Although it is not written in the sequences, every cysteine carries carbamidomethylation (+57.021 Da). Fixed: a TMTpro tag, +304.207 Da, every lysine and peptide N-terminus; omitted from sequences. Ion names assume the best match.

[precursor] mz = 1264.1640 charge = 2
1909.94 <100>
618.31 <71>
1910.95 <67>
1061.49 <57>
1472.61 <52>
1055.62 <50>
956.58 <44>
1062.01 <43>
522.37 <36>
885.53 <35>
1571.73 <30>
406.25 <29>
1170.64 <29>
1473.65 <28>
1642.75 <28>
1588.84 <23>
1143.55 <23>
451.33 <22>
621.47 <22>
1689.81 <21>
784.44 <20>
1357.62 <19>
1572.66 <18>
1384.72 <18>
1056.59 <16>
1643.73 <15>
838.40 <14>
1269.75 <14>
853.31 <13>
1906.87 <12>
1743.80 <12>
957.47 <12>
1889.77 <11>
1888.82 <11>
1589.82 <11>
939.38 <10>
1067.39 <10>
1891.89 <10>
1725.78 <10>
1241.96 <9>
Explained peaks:
m/z 451.33: y1
m/z 522.37: y2
m/z 621.47: y3
m/z 784.44: y4
m/z 885.53: y5
m/z 956.58: y6
m/z 1055.62: y7
m/z 1170.64: y8
m/z 1269.75: y9
m/z 1384.72: y10
m/z 1588.84: y12
m/z 1689.81: y13
m/z 1909.94: y15
m/z 1061.49: y17++
m/z 406.25: b1
m/z 618.31: b3
m/z 838.40: b5
m/z 939.38: b6
m/z 1143.55: b8
m/z 1357.62: b10
m/z 1472.61: b11
m/z 1571.73: b12
m/z 1642.75: b13
m/z 1743.80: b14
m/z 1906.87: b15
m/z 1891.89: y15-H2O
m/z 1725.78: b14-H2O
m/z 1888.82: b15-H2O
m/z 957.47: y6 isotope
m/z 1056.59: y7 isotope
m/z 1473.65: b11 isotope
m/z 1572.66: b12 isotope
m/z 1589.82: y12 isotope
m/z 1643.73: b13 isotope
m/z 1889.77: b15-H2O isotope
m/z 1910.95: y15 isotope
Top hit: TPDGYTGFDVDVATYVAK (firm)
Modified residues: only the fixed ones
Formula: C103[13C]14H177N21[15N]4O36
Precursor error: -0.2 ppm
Protein: Glutamate-binding protein of ABC transporter system (KY5_5909c, A0A291QHD0)
Location: 54-71
Organism: Streptomyces formicae
Neutral mass: 2526.313 Da
Order not fixed by the main ion series: P2-D3, G4-Y5, G7-F8

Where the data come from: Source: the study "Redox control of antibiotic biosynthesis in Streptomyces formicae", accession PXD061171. Material from Streptomyces formicae was analysed. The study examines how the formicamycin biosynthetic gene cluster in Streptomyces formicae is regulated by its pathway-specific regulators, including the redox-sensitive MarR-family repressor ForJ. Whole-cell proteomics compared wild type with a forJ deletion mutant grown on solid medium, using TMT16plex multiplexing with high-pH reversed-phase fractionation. Recorded for this sample: material: whole-cell biomass; medium: SFM agar; time: 5 days growth. The proteins underwent trypsin digestion. Fragment spectra were generated by CID and measured on Orbitrap Eclipse. Fragment masses are of low resolution, good to about 0.5 m/z.